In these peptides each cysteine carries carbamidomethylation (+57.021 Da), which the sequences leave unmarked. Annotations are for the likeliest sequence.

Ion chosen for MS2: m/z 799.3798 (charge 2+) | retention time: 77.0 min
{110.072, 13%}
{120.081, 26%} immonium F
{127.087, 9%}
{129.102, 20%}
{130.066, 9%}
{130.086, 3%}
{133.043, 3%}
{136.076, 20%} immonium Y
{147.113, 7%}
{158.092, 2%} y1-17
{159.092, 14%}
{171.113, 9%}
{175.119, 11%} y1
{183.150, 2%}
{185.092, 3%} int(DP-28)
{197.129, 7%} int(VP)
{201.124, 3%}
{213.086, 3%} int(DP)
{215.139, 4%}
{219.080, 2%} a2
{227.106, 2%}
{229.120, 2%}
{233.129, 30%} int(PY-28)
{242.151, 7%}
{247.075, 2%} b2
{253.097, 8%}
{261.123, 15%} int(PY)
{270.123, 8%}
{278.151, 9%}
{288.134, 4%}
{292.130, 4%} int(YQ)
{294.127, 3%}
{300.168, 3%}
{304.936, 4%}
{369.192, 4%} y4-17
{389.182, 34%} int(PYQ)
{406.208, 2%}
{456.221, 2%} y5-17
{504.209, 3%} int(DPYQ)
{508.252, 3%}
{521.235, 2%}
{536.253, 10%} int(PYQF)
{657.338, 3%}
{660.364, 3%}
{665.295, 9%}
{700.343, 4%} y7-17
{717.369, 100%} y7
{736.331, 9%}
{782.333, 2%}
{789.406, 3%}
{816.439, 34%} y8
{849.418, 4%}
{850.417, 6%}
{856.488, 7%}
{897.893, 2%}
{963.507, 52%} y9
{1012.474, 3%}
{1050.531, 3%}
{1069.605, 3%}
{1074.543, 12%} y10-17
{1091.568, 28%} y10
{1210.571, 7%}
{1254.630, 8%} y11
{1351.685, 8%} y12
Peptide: MDPYQFVPFSGGPR (99%)
Mods: none
Chemical formula: C74H104N18O20S
Precursor mass error: +3.5 ppm
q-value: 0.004
From protein: Cytochrome P450 (DPMN_035140, A0A9D4M6Z3)
Residues: 455-468
Protein's organism: Dreissena polymorpha
Order not fixed by the main ion series: M1-D2, P8-P13

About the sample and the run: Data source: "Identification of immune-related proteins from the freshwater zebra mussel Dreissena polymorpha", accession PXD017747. The sample was taken from Dreissena polymorpha. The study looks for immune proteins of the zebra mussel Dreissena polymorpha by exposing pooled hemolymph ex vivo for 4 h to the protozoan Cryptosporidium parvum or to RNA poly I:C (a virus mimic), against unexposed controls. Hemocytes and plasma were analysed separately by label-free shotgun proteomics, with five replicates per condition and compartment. Proteins were digested with trypsin. Instrument = Q Exactive HF.